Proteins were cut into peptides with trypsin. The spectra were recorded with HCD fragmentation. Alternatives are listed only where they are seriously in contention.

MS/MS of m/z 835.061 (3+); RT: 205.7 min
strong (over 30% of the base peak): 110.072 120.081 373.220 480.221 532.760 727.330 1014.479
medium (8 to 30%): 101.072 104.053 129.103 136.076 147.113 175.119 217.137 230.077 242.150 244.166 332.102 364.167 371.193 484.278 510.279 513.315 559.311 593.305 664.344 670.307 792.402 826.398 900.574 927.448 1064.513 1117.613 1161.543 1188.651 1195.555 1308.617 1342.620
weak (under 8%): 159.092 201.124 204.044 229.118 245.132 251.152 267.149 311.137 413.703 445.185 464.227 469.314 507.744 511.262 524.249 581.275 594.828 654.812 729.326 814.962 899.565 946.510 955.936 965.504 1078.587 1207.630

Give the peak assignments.
101.072 = imm Q, 104.053 = imm M, 110.072 = imm H, 120.081 = imm F, 175.119 = y1, 201.124 = int(TV), 230.077 = b2, 251.152 = int(LH), 364.167 = y6++, 373.220 = y3, 413.703 = y7++, 464.227 = y8++, 480.221 = b4, 507.744 = y9++, 510.279 = y4, 524.249 = b10-NH3++, 532.760 = b10++, 581.275 = y10++, 593.305 = b5, 654.812 = y11++, 664.344 = b6, 670.307 = y5, 727.330 = y6, 792.402 = b7, 826.398 = y7, 927.448 = y8, 955.936 = y17++, 1014.479 = y9, 1064.513 = b10, 1161.543 = y10, 1195.555 = b11, 1308.617 = y11, 1342.620 = b12

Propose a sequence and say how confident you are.
[+43.0058]-DALHLAQTNGMFFSTVGC[+57.0215]HPTR
ID confidence: almost certain, 99%
Close rivals: none

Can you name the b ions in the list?
b2, b4, b5, b6, b7, b10, b11 and b12.

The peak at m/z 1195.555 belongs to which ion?
You are looking at b11 at m/z 1195.555, which corresponds to the first 11 residues (DALHLAQTNGM), charge 1+.

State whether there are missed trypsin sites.
Missed sites: 0.

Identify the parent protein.
Deoxyribonuclease TATDN1 (TATDN1, Q6P1N9), residues 59 to 80.